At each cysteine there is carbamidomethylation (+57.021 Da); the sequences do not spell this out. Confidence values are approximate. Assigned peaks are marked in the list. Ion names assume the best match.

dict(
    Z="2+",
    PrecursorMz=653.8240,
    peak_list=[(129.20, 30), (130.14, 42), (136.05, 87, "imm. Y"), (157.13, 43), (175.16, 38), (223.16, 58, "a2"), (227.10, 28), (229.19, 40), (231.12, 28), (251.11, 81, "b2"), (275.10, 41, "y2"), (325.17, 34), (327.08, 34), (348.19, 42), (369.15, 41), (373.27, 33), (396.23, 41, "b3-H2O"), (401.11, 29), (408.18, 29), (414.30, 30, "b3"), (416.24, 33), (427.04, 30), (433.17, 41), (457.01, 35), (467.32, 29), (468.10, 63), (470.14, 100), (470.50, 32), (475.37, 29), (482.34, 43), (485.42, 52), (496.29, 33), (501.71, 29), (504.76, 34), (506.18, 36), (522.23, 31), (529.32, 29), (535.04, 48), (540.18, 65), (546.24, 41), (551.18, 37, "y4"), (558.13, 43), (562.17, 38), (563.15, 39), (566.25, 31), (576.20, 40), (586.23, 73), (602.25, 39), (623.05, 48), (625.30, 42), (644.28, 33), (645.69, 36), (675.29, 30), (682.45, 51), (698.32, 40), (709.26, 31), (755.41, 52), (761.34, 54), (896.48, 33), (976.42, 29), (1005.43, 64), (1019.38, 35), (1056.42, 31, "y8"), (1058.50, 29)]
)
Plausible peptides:
1) HLYINDFEQK | very likely
Modifications: none
Formula: C60H87N15O18
Precursor error: -1.5 ppm
Explained intensity: 15%
Bonds covered: 4 of 9
Protein: Heat shock protein DnaJ-like (Tery_2427, Q112D0)
Residues: 78-87
Organism: Trichodesmium erythraeum
Measured neutral mass: 1305.633 Da
Order taken from the database: H1-L2, I4-D6, F7-E8, Q9-K10

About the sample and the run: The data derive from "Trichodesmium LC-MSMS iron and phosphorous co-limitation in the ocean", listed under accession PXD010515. Origin (species): Trichodesmium erythraeum IMS101. Sample details: strain: IMS101. Digest: trypsin. Acquired on Orbitrap Fusion. Fragment m/z values are accurate only to about 0.5.